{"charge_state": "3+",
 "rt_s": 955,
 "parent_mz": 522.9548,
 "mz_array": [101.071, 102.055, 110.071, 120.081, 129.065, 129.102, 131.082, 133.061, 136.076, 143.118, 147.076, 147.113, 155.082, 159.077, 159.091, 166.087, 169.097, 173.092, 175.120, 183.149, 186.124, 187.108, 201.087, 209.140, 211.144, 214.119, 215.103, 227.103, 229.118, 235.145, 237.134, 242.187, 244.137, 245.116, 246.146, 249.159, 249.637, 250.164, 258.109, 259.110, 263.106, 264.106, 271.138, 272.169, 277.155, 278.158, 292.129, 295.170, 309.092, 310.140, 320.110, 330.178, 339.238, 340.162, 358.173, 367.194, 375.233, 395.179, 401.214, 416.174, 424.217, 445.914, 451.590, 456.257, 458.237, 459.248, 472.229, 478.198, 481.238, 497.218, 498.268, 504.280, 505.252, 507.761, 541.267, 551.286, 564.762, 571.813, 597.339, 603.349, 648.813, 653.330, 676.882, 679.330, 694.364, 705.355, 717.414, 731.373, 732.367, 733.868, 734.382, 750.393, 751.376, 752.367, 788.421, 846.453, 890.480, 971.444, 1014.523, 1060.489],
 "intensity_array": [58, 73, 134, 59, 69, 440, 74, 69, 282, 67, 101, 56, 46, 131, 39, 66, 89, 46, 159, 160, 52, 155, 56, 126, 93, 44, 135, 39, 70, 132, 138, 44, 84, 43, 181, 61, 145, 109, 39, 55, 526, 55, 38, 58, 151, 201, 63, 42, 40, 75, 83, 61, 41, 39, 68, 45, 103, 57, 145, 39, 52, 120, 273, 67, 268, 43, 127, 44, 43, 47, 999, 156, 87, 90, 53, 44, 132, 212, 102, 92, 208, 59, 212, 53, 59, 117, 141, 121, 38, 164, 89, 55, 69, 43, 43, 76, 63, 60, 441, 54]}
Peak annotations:
- 1014.523: y9
- 451.590: y12 3+
- 676.882: y12 2+
- 571.813: y10 2+
- 175.120: y1
- 504.280: y4
- 187.108: a2
- 215.103: b2
- 375.233: y3
- 603.349: y5
- 507.761: y9 2+
- 734.382: y13 2+
- 244.137: y2-H2O
- 102.055: imm(E)
- 101.071: imm(Q)
- 788.421: y7
Suggested sequence: VDPLKPEGQVELSR
How sure: 99%
PTMs: none | Formula: C68H115N19O23 | Theoretical neutral mass: 1565.8413 Da | Intensity explained: 21% | Bond coverage: 9 of 13 | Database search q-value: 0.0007 | Source protein: Aldehyde ferredoxin oxidoreductase (GFC01_00320, A0A6N7IN37) | Termini: one end was not made by the enzyme | Stretches of unproven order: P3-L4, P6-E7, G8-Q9, L12-S13

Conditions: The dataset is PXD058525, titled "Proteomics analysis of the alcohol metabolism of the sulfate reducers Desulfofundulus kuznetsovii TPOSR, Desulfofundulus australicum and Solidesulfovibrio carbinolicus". Experimental condition: organism: Desulfofundulus kuznetsovii; strain: TPOSR; material: cells; genotype: wild type; treatment: electron donor: butanol; dose: 5 mM; medium: sulfate basal medium with cobalt and vitamin B12; time: mid-exponential phase; setting: 55 °C. Proteins were digested with trypsin. For these measurements the instrument was Orbitrap Exploris 480 and fragmentation was done by HCD.